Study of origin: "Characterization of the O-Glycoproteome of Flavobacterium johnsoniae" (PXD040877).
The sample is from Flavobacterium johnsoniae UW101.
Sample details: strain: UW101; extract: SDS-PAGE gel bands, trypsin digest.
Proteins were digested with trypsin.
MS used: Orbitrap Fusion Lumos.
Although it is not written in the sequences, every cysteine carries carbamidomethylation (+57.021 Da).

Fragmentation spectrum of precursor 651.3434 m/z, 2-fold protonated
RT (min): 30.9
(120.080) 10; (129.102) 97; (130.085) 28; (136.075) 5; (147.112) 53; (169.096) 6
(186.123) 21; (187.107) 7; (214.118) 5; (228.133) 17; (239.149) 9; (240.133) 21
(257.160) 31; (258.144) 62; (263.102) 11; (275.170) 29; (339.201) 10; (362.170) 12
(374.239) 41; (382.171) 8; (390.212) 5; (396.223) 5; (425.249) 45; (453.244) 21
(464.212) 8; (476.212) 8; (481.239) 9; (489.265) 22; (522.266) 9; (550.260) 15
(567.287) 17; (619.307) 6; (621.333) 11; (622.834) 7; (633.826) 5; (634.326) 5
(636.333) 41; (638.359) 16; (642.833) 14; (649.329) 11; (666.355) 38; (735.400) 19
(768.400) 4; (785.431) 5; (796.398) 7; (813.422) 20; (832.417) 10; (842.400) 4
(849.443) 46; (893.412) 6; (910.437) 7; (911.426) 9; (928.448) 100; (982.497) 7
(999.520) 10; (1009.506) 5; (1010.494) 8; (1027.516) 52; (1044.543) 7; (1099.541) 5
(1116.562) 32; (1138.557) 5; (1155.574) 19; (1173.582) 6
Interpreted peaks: y(1) +K = 147.112; y(2) +Q = 275.170; y(3) +V = 374.239; y(4) +D = 489.265; y(5) +F = 636.333; y(6) +V = 735.400; y(7) +N = 849.443; y(10) +D(-18.01)GI = 1116.562; y(11)++ +K = 622.834; b(2) +GK = 186.123; b(5) +D(-18.01)GI = 453.244; b(6) +N = 567.287; b(7) +V = 666.355; b(8) +F = 813.422; b(9) +D = 928.448; b(10) +V = 1027.516; b(11) +Q = 1155.574; y(1)-H2O = 129.102; y(1)-NH3 = 130.085; y(2)-H2O = 257.160; y(2)-NH3 = 258.144; y(5)-NH3 = 619.307; y(7)-NH3 = 832.417; y(10)-NH3 = 1099.541; b(2)-NH3 = 169.096; b(6)-NH3 = 550.260; b(7)-NH3 = 649.329; b(8)-NH3 = 796.398; b(9)-H2O = 910.437; b(9)-NH3 = 911.426; b(10)-H2O = 1009.506; b(10)-NH3 = 1010.494; b(11)-NH3 = 1138.557; a(5) = 425.249; a(7) = 638.359; a(8) = 785.431; a(10) = 999.520; parent-NH3++ = 642.833; NV internal = 214.118; IN internal = 228.133; FD internal = 263.102; VFD internal = 362.170; D(-18.01)GIN internal = 382.171; KD(-18.01)GI internal = 396.223; NVFD internal = 476.212; immonium F = 120.080
Candidate peptides:
1. GKD(-18.01)GINVFDVQK	85%
Modified residues: dehydration on D3; Theoretical neutral mass: 1300.6775 Da; Precursor mass error: -4.1 ppm; Matched intensity: 88%; Backbone bonds with an ion: 9 of 11; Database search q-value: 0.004; Source protein: Porin (Fjoh_1779, A5FJ03); Location: 33-44; Measured neutral mass: 1300.672 Da; Order not fixed by the main ion series: D3-I5